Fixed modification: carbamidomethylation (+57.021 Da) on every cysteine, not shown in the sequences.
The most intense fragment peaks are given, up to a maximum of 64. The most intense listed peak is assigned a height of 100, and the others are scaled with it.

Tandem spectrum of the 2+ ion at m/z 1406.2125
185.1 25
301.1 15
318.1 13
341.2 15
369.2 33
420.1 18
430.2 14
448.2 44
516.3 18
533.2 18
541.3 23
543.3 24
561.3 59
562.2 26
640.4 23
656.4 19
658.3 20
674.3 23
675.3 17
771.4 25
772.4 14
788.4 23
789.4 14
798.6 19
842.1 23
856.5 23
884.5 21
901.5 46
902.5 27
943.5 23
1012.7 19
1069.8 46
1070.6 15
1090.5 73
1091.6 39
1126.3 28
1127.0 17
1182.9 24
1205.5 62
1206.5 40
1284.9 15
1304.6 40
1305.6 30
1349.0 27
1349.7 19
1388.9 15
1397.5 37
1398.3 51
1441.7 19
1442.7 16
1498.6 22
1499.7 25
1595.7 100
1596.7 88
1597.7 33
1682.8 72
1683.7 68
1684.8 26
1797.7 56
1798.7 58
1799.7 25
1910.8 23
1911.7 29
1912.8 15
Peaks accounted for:
- y15+, 1595.7
- y15+ 13C, 1596.7
- y10+, 1090.5
- y16+, 1682.8
- y16+ 13C, 1683.7
- y11+, 1205.5
- b6+, 561.3
- y17+ 13C, 1798.7
- y17+, 1797.7
- b9+, 901.5
- y20++, 1069.8
- b5+, 448.2
- y11+ 13C, 1206.5
- y12+, 1304.6
- y10+ 13C, 1091.6
- p-H2O++, 1397.5
- y3+, 369.2
- y12+ 13C, 1305.6
- y21++, 1126.3
- y26++, 1349.0
- b9+ 13C, 902.5
- b6+ 13C, 562.2
- b8-NH3+, 771.4
- y14+ 13C, 1499.7
- y1+, 185.1
- b6-H2O+, 543.3
- y22++, 1182.9
- y9+, 943.5
- y6+, 640.4
- b8+, 788.4
- y8+, 856.5
- y16++, 842.1
- b7+, 674.3
- y5+, 541.3
- y14+, 1498.6
- b9-NH3+, 884.5
- y13+, 1441.7
- y15++, 798.6
- b7-H2O+, 656.4
- y19++, 1012.7
- a5+, 420.1
- a6+, 533.2
- y13+ 13C, 1442.7
- y24++, 1284.9
- b4+, 301.1
- b8-NH3+ 13C, 772.4
- b5-H2O+, 430.2
- b8+ 13C, 789.4
Sequence: DGAGFLINLIDSPGHVDFSSEVTAALR[Label:13C(6)15N(4)]
Certainty: secure
Runners-up: -
Molecular formula: C118[13C]6H193N29[15N]4O41; Monoisotopic mass: 2810.4114 Da; Precursor error: -0.4 ppm; Share of listed intensity explained: 82%; Backbone bonds with an ion: 22 of 26; Taxon: Homo sapiens; Measured neutral mass: 2810.410 Da; Stretches of unproven order: G2-A3, S20-E21, T23-A24, A25-L26

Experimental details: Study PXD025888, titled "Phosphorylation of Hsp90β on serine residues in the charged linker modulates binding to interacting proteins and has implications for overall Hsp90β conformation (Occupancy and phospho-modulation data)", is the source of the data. The sample was sourced from Homo sapiens. Data acquired on Orbitrap Fusion. Fragment tolerance: 0.5 m/z.